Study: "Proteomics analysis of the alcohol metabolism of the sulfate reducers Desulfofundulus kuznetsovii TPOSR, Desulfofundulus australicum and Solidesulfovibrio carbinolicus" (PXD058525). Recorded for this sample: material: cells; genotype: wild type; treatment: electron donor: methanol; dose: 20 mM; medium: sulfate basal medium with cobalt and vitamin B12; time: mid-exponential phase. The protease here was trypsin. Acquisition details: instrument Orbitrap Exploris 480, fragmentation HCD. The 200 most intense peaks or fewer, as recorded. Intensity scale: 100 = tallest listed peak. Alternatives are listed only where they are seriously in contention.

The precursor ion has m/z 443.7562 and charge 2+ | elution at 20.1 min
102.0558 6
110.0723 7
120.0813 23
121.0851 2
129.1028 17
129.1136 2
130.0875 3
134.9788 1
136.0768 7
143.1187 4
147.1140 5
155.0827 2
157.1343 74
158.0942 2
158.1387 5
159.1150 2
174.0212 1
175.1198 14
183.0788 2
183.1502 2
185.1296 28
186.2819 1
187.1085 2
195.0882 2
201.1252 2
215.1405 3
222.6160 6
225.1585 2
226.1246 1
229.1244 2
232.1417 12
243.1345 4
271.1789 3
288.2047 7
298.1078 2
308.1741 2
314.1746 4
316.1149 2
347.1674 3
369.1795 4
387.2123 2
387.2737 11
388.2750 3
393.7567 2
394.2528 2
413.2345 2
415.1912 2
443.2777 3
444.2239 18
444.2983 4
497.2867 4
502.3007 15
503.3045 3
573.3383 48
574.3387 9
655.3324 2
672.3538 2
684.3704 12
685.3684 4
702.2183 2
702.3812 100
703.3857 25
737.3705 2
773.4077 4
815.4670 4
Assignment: ALEADVIR [0.99]
Mods: none; Calculated monoisotopic mass: 885.4920 Da; Share of listed intensity explained: 70%; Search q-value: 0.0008; From protein: tRNA-splicing ligase RtcB (rtcB, A0A4P6HL07); Protein positions: 35-42; Order taken from the database: none
Fragment ions: {"102.0558": "imm E", "129.1136": "imm R", "157.1343": "a2", "158.0942": "y1-NH3", "158.1387": "a2 iso1", "175.1198": "y1", "185.1296": "b2", "215.1405": "int. LE-CO", "243.1345": "int. LE", "271.1789": "y2-NH3", "288.2047": "y2", "298.1078": "int. EAD-H2O", "314.1746": "b3", "316.1149": "int. EAD", "387.2737": "y3", "388.2750": "y3 iso1", "502.3007": "y4", "503.3045": "y4 iso1", "573.3383": "y5", "574.3387": "y5 iso1", "684.3704": "y6-H2O", "685.3684": "y6-H2O iso1", "702.3812": "y6", "703.3857": "y6 iso1", "815.4670": "y7"}